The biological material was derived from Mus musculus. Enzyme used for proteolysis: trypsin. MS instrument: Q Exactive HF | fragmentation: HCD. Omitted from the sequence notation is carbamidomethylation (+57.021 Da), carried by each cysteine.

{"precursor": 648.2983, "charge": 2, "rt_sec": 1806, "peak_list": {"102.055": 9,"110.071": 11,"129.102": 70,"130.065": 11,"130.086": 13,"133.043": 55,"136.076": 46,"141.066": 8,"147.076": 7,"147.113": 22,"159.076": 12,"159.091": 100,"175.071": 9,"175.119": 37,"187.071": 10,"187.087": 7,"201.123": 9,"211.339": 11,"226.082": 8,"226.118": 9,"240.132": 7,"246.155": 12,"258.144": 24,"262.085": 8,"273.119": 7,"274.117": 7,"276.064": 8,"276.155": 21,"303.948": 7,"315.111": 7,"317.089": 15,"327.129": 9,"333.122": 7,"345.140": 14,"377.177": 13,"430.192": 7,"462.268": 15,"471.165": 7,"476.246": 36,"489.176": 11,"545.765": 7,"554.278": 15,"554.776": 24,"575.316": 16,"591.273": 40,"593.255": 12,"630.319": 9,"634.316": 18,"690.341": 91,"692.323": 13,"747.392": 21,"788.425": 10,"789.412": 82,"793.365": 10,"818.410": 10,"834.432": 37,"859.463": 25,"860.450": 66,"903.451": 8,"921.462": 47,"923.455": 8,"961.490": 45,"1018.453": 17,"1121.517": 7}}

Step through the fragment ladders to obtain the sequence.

The precursor ion at m/z 648.2983 carries charge 2+, so its neutral mass is 1294.582 Da.

y series read C-terminus first; origin at water plus a proton (19.018):
y1 175.119: +156.101 = R
y3 377.177: +202.058 = perhaps A + M, or D + S (order unknown)
y4 476.246: +99.069 = V
y5 591.273: +115.027 = D
y6 690.341: +99.068 = V
y7 789.412: +99.071 = V
y8 860.450: +71.038 = A
y9 961.490: +101.040 = T
y10 1121.517: +160.027 = C(+57.02)
Last y -> MH+ (whole peptide): 174.07 = tentatively S + S

Sequence with mass gaps: [174.07]CTAVVDV[202.058]R.

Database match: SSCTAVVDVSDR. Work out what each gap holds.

The gap of 174.07 is SS, calculated 174.064.
The gap of 202.058 is SD, calculated 202.059.
The whole peptide comes to 1294.582 Da, against 1294.582 measured.

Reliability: confident
Peak labels: 175.119 [y1 +R], 377.177 [y3 +SD], 476.246 [y4 +V], 591.273 [y5 +D], 690.341 [y6 +V], 789.412 [y7 +V], 860.450 [y8 +A], 961.490 [y9 +T], 1121.517 [y10 +C], 175.071 [b2 +SS], 273.119 [y2-NH3], 317.089 [b3-H2O], 489.176 [b5-H2O], 147.076 [a2], 315.111 [CTA-H2O internal], 333.122 [CTA internal], 133.043 [imm C(cam)]